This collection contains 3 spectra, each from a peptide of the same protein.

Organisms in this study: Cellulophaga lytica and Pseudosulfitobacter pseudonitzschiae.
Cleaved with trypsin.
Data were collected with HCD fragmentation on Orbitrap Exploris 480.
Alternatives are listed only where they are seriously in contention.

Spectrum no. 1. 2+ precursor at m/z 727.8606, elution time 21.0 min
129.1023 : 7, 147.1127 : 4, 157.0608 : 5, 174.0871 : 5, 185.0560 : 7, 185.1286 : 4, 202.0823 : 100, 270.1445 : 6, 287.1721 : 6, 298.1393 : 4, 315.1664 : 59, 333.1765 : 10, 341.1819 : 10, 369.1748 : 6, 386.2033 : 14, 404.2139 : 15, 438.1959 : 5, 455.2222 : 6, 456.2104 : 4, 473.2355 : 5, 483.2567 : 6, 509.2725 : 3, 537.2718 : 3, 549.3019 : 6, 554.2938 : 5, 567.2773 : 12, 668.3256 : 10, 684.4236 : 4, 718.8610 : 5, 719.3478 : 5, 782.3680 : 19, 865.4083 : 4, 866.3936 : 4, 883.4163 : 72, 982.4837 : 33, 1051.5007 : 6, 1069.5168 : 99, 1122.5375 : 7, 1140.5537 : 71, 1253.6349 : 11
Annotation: 129.1023 = y1-H2O, 147.1127 = y1, 174.0871 = a2, 185.0560 = b2-NH3, 185.1286 = internal LA, 202.0823 = b2, 287.1721 = a3, 298.1393 = b3-NH3, 315.1664 = b3, 333.1765 = y3, 369.1748 = b4-NH3, 386.2033 = b4, 404.2139 = y4, 455.2222 = b5-H2O, 456.2104 = b5-NH3, 473.2355 = b5, 554.2938 = b6-H2O, 567.2773 = y5, 668.3256 = y6, 718.8610 = precursor-H2O²⁺, 719.3478 = precursor-NH3²⁺, 782.3680 = y7, 865.4083 = y8-H2O, 866.3936 = y8-NH3, 883.4163 = y8, 982.4837 = y9, 1051.5007 = b10, 1069.5168 = y10, 1122.5375 = b11, 1140.5537 = y11, 1253.6349 = y12
Best match: SNLASVTNTYAGEK (99%)

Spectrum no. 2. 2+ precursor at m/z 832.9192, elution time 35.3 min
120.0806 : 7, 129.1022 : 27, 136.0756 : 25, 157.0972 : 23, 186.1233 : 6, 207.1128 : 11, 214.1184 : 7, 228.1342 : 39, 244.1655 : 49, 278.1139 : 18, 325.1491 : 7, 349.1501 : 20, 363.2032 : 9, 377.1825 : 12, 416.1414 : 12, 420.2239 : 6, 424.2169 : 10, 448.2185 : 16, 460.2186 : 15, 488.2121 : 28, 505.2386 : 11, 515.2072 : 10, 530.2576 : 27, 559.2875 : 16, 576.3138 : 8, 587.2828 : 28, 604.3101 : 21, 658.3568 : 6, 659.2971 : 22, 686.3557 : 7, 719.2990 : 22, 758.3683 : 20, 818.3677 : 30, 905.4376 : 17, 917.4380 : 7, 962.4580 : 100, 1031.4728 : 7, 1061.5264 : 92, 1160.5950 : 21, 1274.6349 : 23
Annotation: 120.0806 = F immonium, 129.1022 = a2, 136.0756 = Y immonium, 157.0972 = b2, 186.1233 = internal NV-CO, 214.1184 = internal NV, 228.1342 = b3, 244.1655 = y2, 278.1139 = internal YN, 349.1501 = internal AYN, 377.1825 = internal YNV, 416.1414 = internal EGND, 448.2185 = internal VAYN, 488.2121 = b5-NH3, 505.2386 = b5, 530.2576 = y5, 576.3138 = a6, 587.2828 = b6-NH3, 604.3101 = b6, 659.2971 = y6, 686.3557 = b7-NH3, 758.3683 = y7, 905.4376 = y8, 962.4580 = y9, 1061.5264 = y10, 1160.5950 = y11, 1274.6349 = y12
Best match: GVAYNVVGFVEGNDPK (99%)

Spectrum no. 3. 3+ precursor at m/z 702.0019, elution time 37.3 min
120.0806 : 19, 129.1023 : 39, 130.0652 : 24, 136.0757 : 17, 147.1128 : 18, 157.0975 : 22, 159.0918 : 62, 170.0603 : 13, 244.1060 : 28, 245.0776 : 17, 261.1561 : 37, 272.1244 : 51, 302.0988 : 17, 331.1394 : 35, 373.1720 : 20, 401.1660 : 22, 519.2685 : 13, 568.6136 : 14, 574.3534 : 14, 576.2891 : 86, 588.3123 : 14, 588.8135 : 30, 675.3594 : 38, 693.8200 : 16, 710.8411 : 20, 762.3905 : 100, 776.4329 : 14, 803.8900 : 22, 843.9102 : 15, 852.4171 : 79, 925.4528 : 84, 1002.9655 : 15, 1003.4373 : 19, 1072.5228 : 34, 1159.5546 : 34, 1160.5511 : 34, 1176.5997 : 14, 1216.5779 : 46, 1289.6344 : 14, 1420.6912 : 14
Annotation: 120.0806 = F immonium, 129.1023 = a2, 147.1128 = y1, 157.0975 = b2, 261.1561 = y2, 272.1244 = b3, 302.0988 = internal GDE, 373.1720 = a4, 401.1660 = b4, 574.3534 = y5, 710.8411 = y12²⁺, 776.4329 = y7, 803.8900 = y14²⁺, 843.9102 = y15-NH3²⁺, 852.4171 = y15²⁺, 1002.9655 = y18²⁺, 1289.6344 = y11
Best match: VGDEPSVMDFNHMASLINK (99%)
Likely interfering peptide: WGSFYSVGASWR/2 at m/z 701.83, with 244.1060 = b2, 331.1394 = b3, 519.2685 = y4, 576.2891 = y5, 675.3594 = y6, 762.3905 = y7, 925.4528 = y8, 1072.5228 = y9, 1159.5546 = y10, 1216.5779 = y11

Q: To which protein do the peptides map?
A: Peptidase M28 (Celly_2073, F0REB9, Cellulophaga lytica).

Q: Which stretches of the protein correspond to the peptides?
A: GVAYNVVGFVEGNDPK (94-109), SNLASVTNTYAGEK (223-236), VGDEPSVMDFNHMASLINK (283-301).

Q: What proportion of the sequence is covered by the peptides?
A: Coverage: 49 of 320 residues, 15%.